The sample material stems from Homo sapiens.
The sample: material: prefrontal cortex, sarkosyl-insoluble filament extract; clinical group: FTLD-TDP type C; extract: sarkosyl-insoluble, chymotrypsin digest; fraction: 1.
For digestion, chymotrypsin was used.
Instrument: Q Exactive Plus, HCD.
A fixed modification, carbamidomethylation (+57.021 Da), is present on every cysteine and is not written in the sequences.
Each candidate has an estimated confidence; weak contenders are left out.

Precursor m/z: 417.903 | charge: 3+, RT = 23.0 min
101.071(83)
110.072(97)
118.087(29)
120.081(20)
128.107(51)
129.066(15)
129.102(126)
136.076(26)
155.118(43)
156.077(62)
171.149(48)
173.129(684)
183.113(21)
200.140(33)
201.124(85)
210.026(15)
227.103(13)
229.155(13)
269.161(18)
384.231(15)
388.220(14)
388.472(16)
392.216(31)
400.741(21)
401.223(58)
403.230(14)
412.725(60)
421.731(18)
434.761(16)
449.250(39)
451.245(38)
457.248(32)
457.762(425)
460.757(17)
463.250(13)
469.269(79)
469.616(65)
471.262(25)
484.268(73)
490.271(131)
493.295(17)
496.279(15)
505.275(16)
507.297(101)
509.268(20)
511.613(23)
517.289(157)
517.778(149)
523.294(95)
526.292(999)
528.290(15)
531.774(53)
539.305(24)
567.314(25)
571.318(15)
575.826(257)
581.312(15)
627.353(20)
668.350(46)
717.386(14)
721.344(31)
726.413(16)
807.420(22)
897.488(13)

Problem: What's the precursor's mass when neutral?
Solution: A neutral mass of 1250.687 Da follows from (m/z − 1.00728) × 3.

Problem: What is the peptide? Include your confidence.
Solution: TVNLREGGRLH (confidence 99%)

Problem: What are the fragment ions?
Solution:
- 526.292: y(9)++
- 173.129: a(2)+
- 575.826: y(10)++
- 517.289: y(9)-H2O++
- 517.778: y(9)-NH3++
- 110.072: H immonium
- 201.124: b(2)+
- 469.269: y(8)++
- 156.077: y(1)+
- 412.725: y(7)++
- 668.350: y(6)+
- 539.305: y(5)+
- 807.420: y(7)-NH3+
- 183.113: b(2)-H2O+
- 269.161: y(2)+
- 460.757: y(8)-NH3++

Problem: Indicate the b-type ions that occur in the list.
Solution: b2.

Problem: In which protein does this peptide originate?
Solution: Pleckstrin homology domain-containing family B member 1 (PLEKHB1, Q9UF11), residues 97 to 107.

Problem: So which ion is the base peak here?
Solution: The ion y(9)++ accounts for m/z 526.292: the last 9 residues (NLREGGRLH), charge 2+.